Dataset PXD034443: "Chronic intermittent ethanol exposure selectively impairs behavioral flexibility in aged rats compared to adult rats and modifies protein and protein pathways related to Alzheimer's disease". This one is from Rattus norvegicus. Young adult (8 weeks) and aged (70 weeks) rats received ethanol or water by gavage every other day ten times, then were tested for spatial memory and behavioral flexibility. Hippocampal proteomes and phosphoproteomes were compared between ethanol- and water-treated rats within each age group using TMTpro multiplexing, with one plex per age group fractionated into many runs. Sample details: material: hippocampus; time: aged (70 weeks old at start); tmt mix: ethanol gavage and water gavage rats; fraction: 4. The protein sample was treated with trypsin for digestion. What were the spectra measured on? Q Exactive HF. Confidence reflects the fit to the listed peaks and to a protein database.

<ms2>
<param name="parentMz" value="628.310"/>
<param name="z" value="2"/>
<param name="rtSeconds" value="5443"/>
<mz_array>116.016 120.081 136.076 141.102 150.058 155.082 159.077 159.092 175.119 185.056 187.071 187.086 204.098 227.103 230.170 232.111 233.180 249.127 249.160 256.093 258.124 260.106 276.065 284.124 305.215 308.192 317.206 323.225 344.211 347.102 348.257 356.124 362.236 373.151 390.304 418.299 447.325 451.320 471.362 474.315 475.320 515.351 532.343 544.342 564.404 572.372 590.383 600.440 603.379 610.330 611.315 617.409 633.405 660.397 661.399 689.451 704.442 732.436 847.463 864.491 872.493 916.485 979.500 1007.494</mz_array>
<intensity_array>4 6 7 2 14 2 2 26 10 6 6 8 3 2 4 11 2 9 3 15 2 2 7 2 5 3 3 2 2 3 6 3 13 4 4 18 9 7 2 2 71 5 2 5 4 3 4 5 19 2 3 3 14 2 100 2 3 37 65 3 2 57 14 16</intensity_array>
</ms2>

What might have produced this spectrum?
[TMTpro]-GLWADC[Carbamidomethyl]VM
Estimated confidence: 99%
Alternatives: none

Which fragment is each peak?
150.058 y1 | 159.077 internal AD-CO | 159.092 imm. W | 187.071 internal AD | 232.111 internal C[Carbamidomethyl]V-CO | 249.127 y2 | 258.124 internal WA | 260.106 internal C[Carbamidomethyl]V | 276.065 internal DC[Carbamidomethyl] | 305.215 cleaved tag | 347.102 internal ADC[Carbamidomethyl] | 362.236 b1 | 373.151 internal WAD | 447.325 a2 | 475.320 b2 | 633.405 a3 | 661.399 b3 | 704.442 a4 | 732.436 b4 | 847.463 b5 | 979.500 a6 | 1007.494 b6

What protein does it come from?
Claudin-11 (Cldn11, Q99P82), residues 51 to 58 (shared; other genes: 1).